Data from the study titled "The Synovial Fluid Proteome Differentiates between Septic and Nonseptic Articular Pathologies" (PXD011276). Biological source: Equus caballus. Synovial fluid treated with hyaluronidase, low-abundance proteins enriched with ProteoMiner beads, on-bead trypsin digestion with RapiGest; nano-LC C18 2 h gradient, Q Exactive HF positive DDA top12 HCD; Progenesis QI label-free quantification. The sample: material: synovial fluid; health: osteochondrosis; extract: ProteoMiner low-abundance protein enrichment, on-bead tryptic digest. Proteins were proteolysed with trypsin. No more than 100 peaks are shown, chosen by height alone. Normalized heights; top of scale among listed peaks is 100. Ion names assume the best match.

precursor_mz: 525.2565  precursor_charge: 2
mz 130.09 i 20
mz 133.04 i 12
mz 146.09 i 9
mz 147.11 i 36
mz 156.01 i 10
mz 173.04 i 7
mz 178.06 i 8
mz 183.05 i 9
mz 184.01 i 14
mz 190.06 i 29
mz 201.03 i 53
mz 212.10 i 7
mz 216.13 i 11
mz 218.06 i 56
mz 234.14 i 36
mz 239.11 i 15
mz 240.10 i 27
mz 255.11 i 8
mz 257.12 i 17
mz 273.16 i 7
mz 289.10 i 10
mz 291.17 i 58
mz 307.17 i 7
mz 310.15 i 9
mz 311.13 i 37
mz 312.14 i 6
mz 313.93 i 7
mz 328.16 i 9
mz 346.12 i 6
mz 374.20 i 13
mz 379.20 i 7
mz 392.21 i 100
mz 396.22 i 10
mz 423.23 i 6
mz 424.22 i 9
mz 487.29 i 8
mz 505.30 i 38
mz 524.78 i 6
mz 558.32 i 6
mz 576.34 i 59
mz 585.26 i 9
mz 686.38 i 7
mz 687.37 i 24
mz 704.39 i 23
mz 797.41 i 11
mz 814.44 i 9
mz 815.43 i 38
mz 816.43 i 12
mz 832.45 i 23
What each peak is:
y1-NH3+	130.09
Imm-C(cam)	133.04
y1+	147.11
a2+	190.06
y2-H2O+	216.13
b2+	218.06
y2+	234.14
int QQ	257.12
y3-H2O+	273.16
int C[Carbamidomethyl]Q	289.10
y3+	291.17
int QQA	328.16
b3+	346.12
y4-H2O+	374.20
y4+	392.21
y5-H2O+	487.29
y5+	505.30
y6-H2O+	558.32
y6+	576.34
y7-H2O+	686.38
y7-NH3+	687.37
y7+	704.39
y8-H2O+	814.44
y8-NH3+	815.43
y8-NH3+ iso1	816.43
y8+	832.45
Top hit: GC[Carbamidomethyl]QQALTGSK, 99%
Mods: carbamidomethylation on C2
Monoisotopic mass: 1048.4971 Da
Share of listed intensity explained: 70%
Backbone bonds with an ion: 8 of 9
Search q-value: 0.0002
Precursor neutral mass: 1048.498 Da
Order not shown by the fragments: G1-C2